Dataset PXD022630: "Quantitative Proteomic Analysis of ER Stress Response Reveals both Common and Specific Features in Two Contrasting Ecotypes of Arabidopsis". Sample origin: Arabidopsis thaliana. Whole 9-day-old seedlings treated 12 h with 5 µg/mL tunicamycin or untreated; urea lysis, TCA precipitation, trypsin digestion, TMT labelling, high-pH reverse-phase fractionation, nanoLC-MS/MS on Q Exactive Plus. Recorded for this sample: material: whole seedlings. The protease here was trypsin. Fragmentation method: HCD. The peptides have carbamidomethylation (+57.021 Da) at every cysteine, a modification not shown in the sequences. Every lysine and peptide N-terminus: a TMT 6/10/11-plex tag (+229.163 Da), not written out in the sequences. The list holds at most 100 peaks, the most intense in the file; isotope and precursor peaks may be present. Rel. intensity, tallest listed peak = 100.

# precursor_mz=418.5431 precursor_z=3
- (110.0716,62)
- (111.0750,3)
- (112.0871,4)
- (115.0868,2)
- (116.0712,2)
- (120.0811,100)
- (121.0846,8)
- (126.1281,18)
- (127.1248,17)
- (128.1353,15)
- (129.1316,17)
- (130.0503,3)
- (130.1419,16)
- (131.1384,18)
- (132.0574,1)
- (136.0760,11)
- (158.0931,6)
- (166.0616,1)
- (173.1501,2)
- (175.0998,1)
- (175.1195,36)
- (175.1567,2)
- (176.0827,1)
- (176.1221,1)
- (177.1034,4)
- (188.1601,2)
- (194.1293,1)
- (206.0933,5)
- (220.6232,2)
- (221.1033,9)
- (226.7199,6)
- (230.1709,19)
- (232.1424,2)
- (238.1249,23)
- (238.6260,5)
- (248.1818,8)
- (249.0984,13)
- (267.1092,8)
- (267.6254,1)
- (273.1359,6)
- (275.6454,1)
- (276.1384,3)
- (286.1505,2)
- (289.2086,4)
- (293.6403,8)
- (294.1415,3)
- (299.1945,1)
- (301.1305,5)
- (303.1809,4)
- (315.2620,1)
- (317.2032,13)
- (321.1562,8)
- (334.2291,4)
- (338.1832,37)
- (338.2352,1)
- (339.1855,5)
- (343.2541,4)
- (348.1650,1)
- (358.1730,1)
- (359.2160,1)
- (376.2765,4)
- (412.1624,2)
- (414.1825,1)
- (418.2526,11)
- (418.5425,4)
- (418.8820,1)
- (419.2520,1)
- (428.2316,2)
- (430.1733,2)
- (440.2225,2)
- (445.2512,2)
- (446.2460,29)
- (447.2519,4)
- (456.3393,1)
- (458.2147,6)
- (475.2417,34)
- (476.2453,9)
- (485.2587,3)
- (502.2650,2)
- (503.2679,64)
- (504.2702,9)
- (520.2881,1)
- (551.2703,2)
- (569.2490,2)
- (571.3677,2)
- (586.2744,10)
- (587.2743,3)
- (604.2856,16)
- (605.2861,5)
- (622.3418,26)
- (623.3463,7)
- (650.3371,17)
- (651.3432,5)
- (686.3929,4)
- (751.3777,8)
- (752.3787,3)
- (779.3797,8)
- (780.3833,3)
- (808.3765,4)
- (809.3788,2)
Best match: SEGFEHYR (0.90)
Modified residues: only the fixed ones
Calculated monoisotopic mass: 1252.6039 Da
Error: +2.8 ppm
Bonds covered: 7 of 7
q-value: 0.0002
Measured neutral mass: 1252.607 Da
Residues the ladder does not order: none
Peak annotations:
175.1195  y1
338.1832  y2
475.2417  y3
238.1249  y3 2+
604.2856  y4
808.3765  y6
317.2032  b1
446.2460  b2
503.2679  b3
650.3371  b4
779.3797  b5
158.0931  y1-NH3
321.1562  y2-NH3
458.2147  y3-NH3
586.2744  y4-H2O
293.6403  y4-H2O 2+
428.2316  b2-H2O
485.2587  b3-H2O
289.2086  a1
622.3418  a4
751.3777  a5
418.5425  p 3+
249.0984  EH-H2O internal
267.1092  EH internal
273.1359  HY-CO internal
301.1305  HY internal
412.1624  EHY-H2O internal
414.1825  FEH internal
430.1733  EHY internal
110.0716  imm. H
112.0871  imm. R-NH3
120.0811  imm. F
136.0760  imm. Y
230.1709  intact tag
126.1281  reporter
127.1248  reporter
128.1353  reporter
129.1316  reporter
130.1419  reporter
131.1384  reporter
111.0750  imm. H isotope
121.0846  imm. F isotope
176.1221  y1 isotope
238.6260  y3 2+ isotope
294.1415  y4-H2O 2+ isotope
339.1855  y2 isotope
418.8820  p 3+ isotope
447.2519  b2 isotope
476.2453  y3 isotope
504.2702  b3 isotope
587.2743  y4-H2O isotope
605.2861  y4 isotope
623.3463  a4 isotope
651.3432  b4 isotope
752.3787  a5 isotope
780.3833  b5 isotope
809.3788  y6 isotope